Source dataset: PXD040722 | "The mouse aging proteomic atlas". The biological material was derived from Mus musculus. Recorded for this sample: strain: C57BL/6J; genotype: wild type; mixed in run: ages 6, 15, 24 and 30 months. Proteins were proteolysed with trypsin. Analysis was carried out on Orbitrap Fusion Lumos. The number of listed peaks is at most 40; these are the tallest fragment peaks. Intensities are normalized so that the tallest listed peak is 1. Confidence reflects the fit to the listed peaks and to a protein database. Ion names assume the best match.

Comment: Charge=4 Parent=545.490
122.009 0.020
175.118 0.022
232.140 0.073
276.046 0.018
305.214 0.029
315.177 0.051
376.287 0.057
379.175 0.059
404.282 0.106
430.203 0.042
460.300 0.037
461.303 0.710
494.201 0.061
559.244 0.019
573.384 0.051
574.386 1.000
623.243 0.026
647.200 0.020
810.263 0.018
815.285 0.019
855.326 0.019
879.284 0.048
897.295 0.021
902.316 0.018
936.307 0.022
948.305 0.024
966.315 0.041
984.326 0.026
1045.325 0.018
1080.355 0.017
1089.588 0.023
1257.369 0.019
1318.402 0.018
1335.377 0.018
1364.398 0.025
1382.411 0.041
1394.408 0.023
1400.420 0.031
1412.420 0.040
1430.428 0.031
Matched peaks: 175.118 y_1+ +R, 232.140 y_2+ +G, 379.175 y_3+ +M[+15.9949], 494.201 y_4+ +D, 647.200 y_5+ +E[+23.9581], 810.263 y_6+ +Y, 897.295 y_7+ +S, 984.326 y_8+ +S, 404.282 b_1+ +[+304.2071]-V, 461.303 b_2+ +G, 574.386 b_3+ +L, 315.177 y_3-CH4SO+, 430.203 y_4-CH4SO+, 879.284 y_7-H2O+, 966.315 y_8-H2O+, 1080.355 y_9-H2O+, 376.287 a_1+, 305.214 cleaved tag
Possible peptides:
1. [+304.2071]-VGLIGSC[+45.9877]TNSSYEDM[+15.9949]GR, carrying an aluminium ion in place of three protons (+23.958 Da) at an undetermined site | tentative
Observed mass: 2177.931 Da